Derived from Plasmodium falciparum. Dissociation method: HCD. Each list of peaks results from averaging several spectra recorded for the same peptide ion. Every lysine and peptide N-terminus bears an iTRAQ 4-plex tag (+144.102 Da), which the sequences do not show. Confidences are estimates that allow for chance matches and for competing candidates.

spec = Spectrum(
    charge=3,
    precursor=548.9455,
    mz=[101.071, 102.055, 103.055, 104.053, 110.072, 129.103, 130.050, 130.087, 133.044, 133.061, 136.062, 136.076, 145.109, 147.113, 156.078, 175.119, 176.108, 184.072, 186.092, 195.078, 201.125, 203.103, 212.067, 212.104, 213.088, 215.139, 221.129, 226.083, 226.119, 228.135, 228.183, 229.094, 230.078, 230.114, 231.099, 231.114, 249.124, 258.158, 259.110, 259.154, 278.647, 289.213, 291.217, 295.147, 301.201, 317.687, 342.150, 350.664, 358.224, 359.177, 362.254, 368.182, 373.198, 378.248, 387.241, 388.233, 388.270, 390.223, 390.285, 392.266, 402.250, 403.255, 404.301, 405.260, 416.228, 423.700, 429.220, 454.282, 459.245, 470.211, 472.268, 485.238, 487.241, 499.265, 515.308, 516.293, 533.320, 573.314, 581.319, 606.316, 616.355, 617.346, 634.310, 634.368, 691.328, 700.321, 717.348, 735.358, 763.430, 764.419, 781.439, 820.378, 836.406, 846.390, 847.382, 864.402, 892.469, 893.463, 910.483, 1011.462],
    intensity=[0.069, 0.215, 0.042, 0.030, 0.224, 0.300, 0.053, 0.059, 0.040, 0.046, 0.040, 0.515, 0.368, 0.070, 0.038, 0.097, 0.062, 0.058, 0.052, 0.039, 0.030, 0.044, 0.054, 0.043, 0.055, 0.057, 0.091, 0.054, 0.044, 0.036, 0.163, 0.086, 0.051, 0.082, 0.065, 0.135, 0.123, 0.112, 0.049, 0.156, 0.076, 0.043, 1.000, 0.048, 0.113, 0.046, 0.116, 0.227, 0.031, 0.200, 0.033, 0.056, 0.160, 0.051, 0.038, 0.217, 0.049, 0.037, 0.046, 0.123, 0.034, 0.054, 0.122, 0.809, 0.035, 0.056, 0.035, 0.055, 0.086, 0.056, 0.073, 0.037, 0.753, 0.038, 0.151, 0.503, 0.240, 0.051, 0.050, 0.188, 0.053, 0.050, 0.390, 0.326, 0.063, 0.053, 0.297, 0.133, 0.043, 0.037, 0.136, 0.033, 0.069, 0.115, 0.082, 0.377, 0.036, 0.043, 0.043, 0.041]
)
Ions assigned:
- y1, 291.217
- y2, 405.260
- y3, 533.320
- y4, 634.368
- y4++, 317.687
- y5, 781.439
- y6, 910.483
- b1, 259.154
- b2, 373.198
- b3, 487.241
- b4, 634.310
- b5, 735.358
- b6, 864.402
- b7, 1011.462
- y2-NH3, 388.233
- y3-H2O, 515.308
- y3-NH3, 516.293
- y4-H2O, 616.355
- y4-NH3, 617.346
- y5-H2O, 763.430
- y6-H2O, 892.469
- b3-NH3, 470.211
- b5-H2O, 717.348
- b6-H2O, 846.390
- b6-NH3, 847.382
- a3, 459.245
- a4, 606.316
- a6, 836.406
- int. TE-CO, 203.103
- int. TQ-H2O, 212.104
- int. TE-H2O, 213.088
- int. FT-CO, 221.129
- int. NN, 229.094
- int. TQ, 230.114
- int. TE, 231.099
- int. FT-H2O, 231.114
- int. FT, 249.124
- immonium Q, 101.071
- immonium E, 102.055
- intact tag, 145.109
Best hit: NNNFTEFTQNK 0.99
PTMs: only the fixed ones | Chemical formula: C66[13C]6H109N19[15N]2O23 | Cleavages seen: 10 of 10